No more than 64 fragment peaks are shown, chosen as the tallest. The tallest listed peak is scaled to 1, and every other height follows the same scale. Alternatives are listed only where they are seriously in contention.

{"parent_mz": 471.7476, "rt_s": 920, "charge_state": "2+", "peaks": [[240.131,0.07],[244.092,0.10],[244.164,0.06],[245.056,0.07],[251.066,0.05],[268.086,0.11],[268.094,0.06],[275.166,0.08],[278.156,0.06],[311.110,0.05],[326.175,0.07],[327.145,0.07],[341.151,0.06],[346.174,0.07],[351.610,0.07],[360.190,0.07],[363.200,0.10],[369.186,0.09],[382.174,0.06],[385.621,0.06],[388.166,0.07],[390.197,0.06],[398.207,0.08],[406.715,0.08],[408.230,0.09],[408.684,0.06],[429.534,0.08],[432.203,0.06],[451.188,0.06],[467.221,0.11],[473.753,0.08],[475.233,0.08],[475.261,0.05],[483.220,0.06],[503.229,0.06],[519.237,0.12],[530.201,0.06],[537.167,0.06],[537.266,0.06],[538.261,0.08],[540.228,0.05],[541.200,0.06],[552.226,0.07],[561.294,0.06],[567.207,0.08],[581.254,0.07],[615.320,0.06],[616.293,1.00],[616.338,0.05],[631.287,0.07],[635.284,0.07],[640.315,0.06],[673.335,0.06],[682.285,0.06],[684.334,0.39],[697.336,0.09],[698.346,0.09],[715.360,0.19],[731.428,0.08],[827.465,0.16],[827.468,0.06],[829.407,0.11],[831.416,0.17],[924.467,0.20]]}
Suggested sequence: LNVPENEK, probability 99%
Calculated monoisotopic mass: 941.4818 Da | Precursor error: -1.2 ppm | Matched intensity: 24% | Cleavages seen: 5 of 7 | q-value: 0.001
Ions assigned:
y5	616.293
y6	715.360
y4	519.237
y7	829.407
y3	390.197

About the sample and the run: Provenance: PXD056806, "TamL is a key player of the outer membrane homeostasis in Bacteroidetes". The origin of the sample is Flavobacterium johnsoniae. Sample details: medium: CYE medium. enzyme=trypsin. The data come from timsTOF Pro.